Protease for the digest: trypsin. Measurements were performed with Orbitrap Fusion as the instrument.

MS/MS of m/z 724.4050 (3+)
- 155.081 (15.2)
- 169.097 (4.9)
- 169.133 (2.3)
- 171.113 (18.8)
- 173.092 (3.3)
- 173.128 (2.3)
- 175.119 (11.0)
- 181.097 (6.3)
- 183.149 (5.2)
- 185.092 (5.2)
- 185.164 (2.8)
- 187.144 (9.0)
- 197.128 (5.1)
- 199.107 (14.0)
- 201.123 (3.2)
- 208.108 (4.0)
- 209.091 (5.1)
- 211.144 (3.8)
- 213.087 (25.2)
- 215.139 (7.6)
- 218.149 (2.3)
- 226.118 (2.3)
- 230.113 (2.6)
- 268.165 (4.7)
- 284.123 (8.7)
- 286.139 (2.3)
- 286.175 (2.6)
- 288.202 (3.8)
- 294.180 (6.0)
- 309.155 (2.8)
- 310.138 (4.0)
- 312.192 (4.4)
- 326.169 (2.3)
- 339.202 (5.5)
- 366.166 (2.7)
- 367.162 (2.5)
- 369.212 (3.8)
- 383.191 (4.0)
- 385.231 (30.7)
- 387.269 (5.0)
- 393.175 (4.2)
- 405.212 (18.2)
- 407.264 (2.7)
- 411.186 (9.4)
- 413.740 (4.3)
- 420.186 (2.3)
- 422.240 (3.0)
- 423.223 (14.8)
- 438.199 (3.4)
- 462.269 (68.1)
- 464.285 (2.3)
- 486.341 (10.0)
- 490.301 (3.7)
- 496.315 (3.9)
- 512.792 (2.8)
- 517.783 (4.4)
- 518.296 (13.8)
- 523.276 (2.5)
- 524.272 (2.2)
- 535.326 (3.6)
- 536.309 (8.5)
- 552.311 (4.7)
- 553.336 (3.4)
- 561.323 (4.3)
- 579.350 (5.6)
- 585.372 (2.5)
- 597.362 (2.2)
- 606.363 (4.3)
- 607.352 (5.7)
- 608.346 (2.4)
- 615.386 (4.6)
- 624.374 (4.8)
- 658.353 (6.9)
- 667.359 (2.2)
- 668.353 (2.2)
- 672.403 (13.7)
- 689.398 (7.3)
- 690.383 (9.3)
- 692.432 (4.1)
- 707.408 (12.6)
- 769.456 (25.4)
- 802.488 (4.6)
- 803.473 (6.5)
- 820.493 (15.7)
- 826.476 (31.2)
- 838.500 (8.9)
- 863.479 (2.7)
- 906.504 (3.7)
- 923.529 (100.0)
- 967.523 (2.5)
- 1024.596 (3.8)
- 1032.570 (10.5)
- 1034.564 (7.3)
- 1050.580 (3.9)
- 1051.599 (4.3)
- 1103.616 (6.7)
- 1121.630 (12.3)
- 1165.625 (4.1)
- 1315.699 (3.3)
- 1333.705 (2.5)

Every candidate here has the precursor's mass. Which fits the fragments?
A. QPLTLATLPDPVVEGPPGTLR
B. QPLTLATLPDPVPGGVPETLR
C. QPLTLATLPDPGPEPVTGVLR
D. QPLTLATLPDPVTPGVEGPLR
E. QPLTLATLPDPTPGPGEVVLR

E, peptide QPLTLATLPDPTPGPGEVVLR. Matched ions (b and y): 14 for A, 15 for B, 15 for C, 14 for D and 23 for E.

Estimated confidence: 0.99
Peak identities:
155.081	internal PG
171.113	internal PT-CO
173.092	internal AT
175.119	y1
181.097	internal PT-H2O
183.149	internal PL-CO
185.092	internal PD-CO
187.144	internal LT-CO
197.128	internal LT-H2O
199.107	internal PT
208.108	b2-H2O
209.091	b2-NH3
211.144	internal PL
213.087	internal PD
215.139	internal LT
226.118	b2
268.165	internal TLA-H2O
284.123	internal PGE
286.139	internal GEV
286.175	internal TLA
288.202	y2
294.180	internal PLT-H2O
309.155	internal PGPG
310.138	internal PDP
312.192	internal PLT
326.169	internal LPD
339.202	b3
383.191	internal PGEV
385.231	y7(2+)
387.269	y3
411.186	internal PDPT
413.740	y8(2+)
422.240	b4-H2O
423.223	b4-NH3
438.199	internal PGPGE
462.269	y9(2+)
486.341	y4
496.315	internal PLTLA
512.792	y10(2+)
535.326	b5-H2O
536.309	b5-NH3
552.311	y11-H2O(2+)
553.336	b5
561.323	y11(2+)
597.362	internal PLTLAT
606.363	b6-H2O
615.386	y5
624.374	b6
658.353	y13-H2O(2+)
667.359	y13(2+)
672.403	y6
707.408	b7-H2O
769.456	y7
820.493	b8-H2O
826.476	y8
838.500	b8
906.504	y9-NH3
923.529	y9
1032.570	b10-H2O
1050.580	b10
1103.616	y11-H2O
1121.630	y11
1315.699	y13-H2O
1333.705	y13